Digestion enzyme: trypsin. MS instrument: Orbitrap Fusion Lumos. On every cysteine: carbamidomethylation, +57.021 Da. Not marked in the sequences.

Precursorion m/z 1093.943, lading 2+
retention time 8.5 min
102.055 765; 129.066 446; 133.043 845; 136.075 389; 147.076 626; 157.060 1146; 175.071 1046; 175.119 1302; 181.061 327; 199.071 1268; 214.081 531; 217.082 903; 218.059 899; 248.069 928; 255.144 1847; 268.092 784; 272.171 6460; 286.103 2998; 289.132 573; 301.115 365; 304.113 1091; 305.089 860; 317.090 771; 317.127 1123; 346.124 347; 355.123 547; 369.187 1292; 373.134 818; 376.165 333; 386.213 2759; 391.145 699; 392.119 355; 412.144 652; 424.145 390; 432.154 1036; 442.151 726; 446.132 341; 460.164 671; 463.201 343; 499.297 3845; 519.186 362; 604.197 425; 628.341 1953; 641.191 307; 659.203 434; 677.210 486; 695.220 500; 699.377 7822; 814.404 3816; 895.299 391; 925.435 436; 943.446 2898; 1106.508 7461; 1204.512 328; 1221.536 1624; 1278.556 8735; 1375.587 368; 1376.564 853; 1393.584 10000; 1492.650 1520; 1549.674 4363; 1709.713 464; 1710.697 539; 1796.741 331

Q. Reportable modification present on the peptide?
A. No, none.

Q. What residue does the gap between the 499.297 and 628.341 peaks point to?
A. The interval measures 129.044 and matches glutamate (E), residue mass 129.043.

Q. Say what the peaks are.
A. 175.119 is y1 | 272.171 is y2 | 386.213 is y3 | 499.297 is y4 | 628.341 is y5 | 699.377 is y6 | 814.404 is y7 | 943.446 is y8 | 1106.508 is y9 | 1221.536 is y10 | 1278.556 is y11 | 1393.584 is y12 | 1492.650 is y13 | 1549.674 is y14 | 1709.713 is y15 | 1796.741 is y16 | 175.071 is b2 | 304.113 is b3 | 391.145 is b4 | 255.144 is y2-NH3 | 369.187 is y3-NH3 | 925.435 is y8-H2O | 1204.512 is y10-NH3 | 1376.564 is y12-NH3 | 157.060 is b2-H2O | 286.103 is b3-H2O | 373.134 is b4-H2O | 460.164 is b5-H2O | 147.076 is a2 | 199.071 is int SE-H2O | 217.082 is int SE | 218.059 is int CG | 248.069 is int SC | 305.089 is int SCG | 317.127 is int CGV | 432.154 is int CGVD | 102.055 is imm(E) | 133.043 is imm(C(cam)) | 136.075 is imm(Y)

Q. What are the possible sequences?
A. SSESSCGVDGDYEDAELNPR (confidence 0.99)

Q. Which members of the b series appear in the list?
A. b2, b3 and b4.

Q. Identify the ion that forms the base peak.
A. That peak, m/z 1393.584, is y12: the last 12 residues (DGDYEDAELNPR), charge 1+.

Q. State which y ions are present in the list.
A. y1, y2, y3, y4, y5, y6, y7, y8, y9, y10, y11, y12, y13, y14, y15 and y16.

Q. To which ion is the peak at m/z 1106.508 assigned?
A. Ion: y9. m/z: 1106.508. Corresponds to the last 9 residues (YEDAELNPR), charge 1+.